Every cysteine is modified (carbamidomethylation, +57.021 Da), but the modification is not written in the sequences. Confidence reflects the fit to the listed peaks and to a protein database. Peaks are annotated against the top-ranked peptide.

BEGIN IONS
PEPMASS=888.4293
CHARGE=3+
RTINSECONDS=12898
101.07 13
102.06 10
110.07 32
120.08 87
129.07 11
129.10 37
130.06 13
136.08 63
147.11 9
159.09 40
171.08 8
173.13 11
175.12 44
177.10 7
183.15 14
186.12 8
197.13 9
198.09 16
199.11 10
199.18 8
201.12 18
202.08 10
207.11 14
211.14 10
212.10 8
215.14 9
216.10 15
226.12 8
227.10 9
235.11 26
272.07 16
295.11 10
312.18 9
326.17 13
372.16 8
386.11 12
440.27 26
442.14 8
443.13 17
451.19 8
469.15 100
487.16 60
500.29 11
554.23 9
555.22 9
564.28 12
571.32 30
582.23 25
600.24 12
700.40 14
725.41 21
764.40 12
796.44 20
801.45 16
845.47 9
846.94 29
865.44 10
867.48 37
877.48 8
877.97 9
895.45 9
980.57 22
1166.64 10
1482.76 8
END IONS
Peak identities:
y1: 175.12
y2: 312.18
y3: 440.27
y6: 725.41
y7: 796.44
y8: 867.48
y9: 980.57
y10: 1166.64
y13: 1482.76
y15 2+: 846.94
b2: 272.07
b3: 386.11
b4: 487.16
b5: 600.24
y16-NH3 2+: 895.45
b4-H2O: 469.15
b5-H2O: 582.23
internal AG: 129.07
internal PL-CO: 183.15
internal TL-H2O: 197.13
internal NT-H2O: 198.09
internal SN: 202.08
internal PL: 211.14
internal NP: 212.10
internal TL: 215.14
internal NT: 216.10
internal PLD: 326.17
internal AWN: 372.16
Q immonium: 101.07
H immonium: 110.07
W immonium: 159.09
Peptide candidates: {"[Gln->pyro-Glu]-QCNTLAWNPLDSNWLAAGLDKHR": "near certain, 99%"}
Modifications: cyclisation to pyroglutamate on the N-terminus; Formula: C117H175N35O35S; Monoisotopic mass: 2662.2711 Da; Intensity explained: 55%; Cleavages seen: 14 of 22; Protein match: GATOR2 complex protein MIOS (MIOS, Q9NXC5)

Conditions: The sample under study is from Homo sapiens. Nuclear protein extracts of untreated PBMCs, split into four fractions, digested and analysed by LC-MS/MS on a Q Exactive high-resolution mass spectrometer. Sample details: material: peripheral blood mononuclear cells; treatment: untreated control; extract: nuclear proteins; method: Q Exactive LC-MS/MS. Proteins were proteolysed with trypsin. Fragmentation was done with HCD.